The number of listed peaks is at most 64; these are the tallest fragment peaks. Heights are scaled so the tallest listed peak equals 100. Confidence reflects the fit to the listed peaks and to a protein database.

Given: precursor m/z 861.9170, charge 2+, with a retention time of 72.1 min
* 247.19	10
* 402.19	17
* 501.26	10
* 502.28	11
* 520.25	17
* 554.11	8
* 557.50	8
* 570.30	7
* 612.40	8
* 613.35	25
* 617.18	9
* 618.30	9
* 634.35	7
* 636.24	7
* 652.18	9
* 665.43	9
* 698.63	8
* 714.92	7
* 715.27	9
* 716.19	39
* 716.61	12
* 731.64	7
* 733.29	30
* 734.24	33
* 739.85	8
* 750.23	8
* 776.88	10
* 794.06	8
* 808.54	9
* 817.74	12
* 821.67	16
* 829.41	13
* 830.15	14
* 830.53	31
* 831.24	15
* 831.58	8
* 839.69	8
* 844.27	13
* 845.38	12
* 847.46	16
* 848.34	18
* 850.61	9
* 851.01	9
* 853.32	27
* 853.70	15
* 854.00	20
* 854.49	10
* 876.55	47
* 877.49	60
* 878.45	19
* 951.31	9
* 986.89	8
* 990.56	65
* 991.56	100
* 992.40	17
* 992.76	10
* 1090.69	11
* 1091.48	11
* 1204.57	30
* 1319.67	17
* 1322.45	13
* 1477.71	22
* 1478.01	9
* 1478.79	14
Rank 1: M(ox)VGTDNVNPDYVALAK (90%)
PTMs: oxidation on M1
Formula: C74H119N19O26S
Bonds covered: 7 of 15
Protein match: Acetolactate synthase (AB1Y20_005076, A0AB34J562)
Taxon: Prymnesium parvum
Neutral mass: 1721.819 Da
Order not fixed by the main ion series: M1-V2, G3-D5, P9-Y11, A13-K16
Assignments: b(2) 247.19, y(4) 402.19, y(5) 501.26, b(5)-H2O 502.28, b(5) 520.25, b(6)-NH3 617.18, b(6) 634.35, b(7)-H2O 715.27, b(7)-NH3 716.19, b(7) 733.29, b(8)-H2O 829.41, b(8) 847.46, y(8) 876.55, y(9) 990.56, b(11)-H2O 1204.57, a(14) 1477.71

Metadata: This sample is of Prymnesium parvum origin. Experimental condition: strain: 12B1; material: lyophilized cell pellet; extract: tryptic peptides (urea/SDS lysate). Enzyme: trypsin. The peptide ions were fragmented by CID; the mass spectrometer was Orbitrap Fusion. Expect fragment mass errors of up to 0.5 m/z.